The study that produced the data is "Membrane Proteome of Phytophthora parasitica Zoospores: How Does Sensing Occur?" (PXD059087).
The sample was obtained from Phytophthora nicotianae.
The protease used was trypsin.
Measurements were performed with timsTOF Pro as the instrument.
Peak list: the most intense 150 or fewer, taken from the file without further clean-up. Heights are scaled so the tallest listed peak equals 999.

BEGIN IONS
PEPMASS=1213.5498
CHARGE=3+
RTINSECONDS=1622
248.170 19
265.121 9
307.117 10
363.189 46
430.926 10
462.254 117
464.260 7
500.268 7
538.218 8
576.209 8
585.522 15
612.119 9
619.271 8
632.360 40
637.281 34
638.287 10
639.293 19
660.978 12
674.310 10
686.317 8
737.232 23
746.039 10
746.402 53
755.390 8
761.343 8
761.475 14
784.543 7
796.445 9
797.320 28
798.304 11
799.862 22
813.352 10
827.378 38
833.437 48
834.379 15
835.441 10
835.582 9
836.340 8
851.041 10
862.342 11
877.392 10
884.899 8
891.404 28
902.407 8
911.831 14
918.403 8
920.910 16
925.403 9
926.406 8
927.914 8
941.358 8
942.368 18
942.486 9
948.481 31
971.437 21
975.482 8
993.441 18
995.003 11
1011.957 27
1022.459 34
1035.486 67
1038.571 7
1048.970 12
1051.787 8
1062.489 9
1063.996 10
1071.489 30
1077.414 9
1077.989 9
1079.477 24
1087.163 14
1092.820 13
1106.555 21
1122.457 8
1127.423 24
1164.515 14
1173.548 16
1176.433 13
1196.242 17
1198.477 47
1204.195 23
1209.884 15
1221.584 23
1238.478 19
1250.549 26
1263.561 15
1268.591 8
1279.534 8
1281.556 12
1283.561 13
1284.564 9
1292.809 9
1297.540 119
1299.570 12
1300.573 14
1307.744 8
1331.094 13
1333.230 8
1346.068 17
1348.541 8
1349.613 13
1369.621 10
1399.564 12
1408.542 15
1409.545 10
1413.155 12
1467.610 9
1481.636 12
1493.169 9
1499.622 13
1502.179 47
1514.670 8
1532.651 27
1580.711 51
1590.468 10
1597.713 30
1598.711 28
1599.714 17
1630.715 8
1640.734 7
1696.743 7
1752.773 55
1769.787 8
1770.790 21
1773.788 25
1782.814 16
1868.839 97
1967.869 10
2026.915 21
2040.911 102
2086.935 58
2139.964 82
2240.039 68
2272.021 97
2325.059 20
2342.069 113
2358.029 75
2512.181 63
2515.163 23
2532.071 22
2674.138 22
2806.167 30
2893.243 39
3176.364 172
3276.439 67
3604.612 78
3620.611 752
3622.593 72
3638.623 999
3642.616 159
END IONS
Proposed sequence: TYTDGVC(+57.02)GSGEAVTTVTASQTANSC(+71.04)ASDSNGIVDTK [70%]
Measured neutral mass: 3637.628 Da
Peak assignments: 3638.623 -> p+ | 1297.540 -> b13+ | 462.254 -> y4+ | 2342.069 -> y23+ | 2040.911 -> y20+ | 2272.021 -> b23+ | 1868.839 -> y18+ | 2139.964 -> y21+ | 1035.486 -> y10+ | 3276.439 -> b33+ | 2512.181 -> y25+ | 2086.935 -> b21+ | 1752.773 -> b18-H2O+ | 746.402 -> y7+ | 1580.711 -> b16-H2O+ | 833.437 -> y8+ | 1198.477 -> b12+ | 363.189 -> y3+ | 632.360 -> y6+ | 2893.243 -> b29+ | 827.378 -> y16++ | 637.281 -> b6+ | 948.481 -> y9+ | 2806.167 -> b28+ | 891.404 -> y17++ | 797.320 -> b7+ | 1011.957 -> y20-H2O++ | 1127.423 -> b11+ | 2674.138 -> b27-NH3+ | 1770.790 -> b18+ | 2325.059 -> y23-NH3+ | 1263.561 -> y12-NH3+ | 1349.613 -> y27++ | 1499.622 -> b15+ | 1481.636 -> y14+ | 1413.155 -> y29-NH3++ | 638.287 -> b6+ 13C | 1967.869 -> b20-H2O+ | 1493.169 -> y30-NH3++ | 265.121 -> b2+ | 836.340 -> b8-H2O+ | 941.358 -> b9+ | 1279.534 -> b13-H2O+ | 619.271 -> b6-H2O+ | 538.218 -> b5+